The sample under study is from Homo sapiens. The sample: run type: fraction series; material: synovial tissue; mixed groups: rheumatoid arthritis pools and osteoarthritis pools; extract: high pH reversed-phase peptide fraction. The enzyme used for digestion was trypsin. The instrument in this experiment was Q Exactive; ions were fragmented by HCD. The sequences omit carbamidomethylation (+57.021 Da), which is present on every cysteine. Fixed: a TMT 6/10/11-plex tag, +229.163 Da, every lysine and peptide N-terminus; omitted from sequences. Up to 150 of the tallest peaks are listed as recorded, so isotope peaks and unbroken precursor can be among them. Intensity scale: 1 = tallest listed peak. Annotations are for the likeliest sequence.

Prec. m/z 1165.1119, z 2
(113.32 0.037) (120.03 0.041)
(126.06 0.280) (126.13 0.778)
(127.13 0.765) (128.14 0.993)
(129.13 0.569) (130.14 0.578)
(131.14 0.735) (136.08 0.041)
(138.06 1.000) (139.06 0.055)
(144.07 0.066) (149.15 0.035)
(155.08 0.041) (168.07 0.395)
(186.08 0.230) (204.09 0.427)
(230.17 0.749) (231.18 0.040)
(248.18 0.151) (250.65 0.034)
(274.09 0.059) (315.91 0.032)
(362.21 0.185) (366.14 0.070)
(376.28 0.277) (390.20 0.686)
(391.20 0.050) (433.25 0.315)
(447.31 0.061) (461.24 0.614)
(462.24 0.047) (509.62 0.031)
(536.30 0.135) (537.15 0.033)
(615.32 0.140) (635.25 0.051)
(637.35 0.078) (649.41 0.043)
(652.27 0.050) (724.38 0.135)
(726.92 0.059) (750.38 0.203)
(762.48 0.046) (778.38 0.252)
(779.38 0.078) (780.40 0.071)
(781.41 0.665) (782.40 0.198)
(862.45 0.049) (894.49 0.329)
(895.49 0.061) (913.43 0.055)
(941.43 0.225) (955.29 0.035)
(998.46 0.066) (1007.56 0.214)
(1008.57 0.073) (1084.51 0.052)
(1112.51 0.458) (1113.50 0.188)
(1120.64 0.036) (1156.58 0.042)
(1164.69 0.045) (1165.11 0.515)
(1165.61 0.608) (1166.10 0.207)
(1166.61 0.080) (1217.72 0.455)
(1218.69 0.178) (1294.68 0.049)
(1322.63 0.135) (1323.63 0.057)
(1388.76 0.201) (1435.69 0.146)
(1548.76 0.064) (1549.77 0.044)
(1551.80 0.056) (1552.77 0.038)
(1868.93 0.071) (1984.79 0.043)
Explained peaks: [(376.28, "y1"), (536.30, "y2"), (637.35, "y3"), (724.38, "y4"), (781.41, "y5"), (894.49, "y6"), (1007.56, "y7"), (1120.64, "y8"), (1217.72, "y9"), (1388.76, "y11"), (390.20, "b1"), (461.24, "b2"), (615.32, "b4"), (778.38, "b5"), (941.43, "b6"), (998.46, "b7"), (1112.51, "b8"), (1322.63, "b10"), (362.21, "a1"), (433.25, "a2"), (750.38, "a5"), (1084.51, "a8"), (1156.58, "precursor-NH3++"), (1165.11, "precursor++"), (155.08, "internal PG"), (652.27, "internal PGYYGN"), (136.08, "imm. Y"), (230.17, "tag ion"), (126.13, "reporter"), (127.13, "reporter"), (128.14, "reporter"), (129.13, "reporter"), (130.14, "reporter"), (131.14, "reporter"), (231.18, "tag ion iso1"), (391.20, "b1 iso1"), (779.38, "b5 iso1"), (895.49, "y6 iso1"), (1008.57, "y7 iso1"), (1165.61, "precursor++ iso1"), (1323.63, "b10 iso1")]
Peptide call: CAPGYYGNPLLIGSTCK
ID confidence: confident, 99%
Modified residues: only the fixed ones; Bond coverage: 15 of 16; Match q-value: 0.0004; Protein: Laminin subunit alpha-4 (LAMA4, Q16363); Organism: Homo sapiens; Observed mass: 2328.209 Da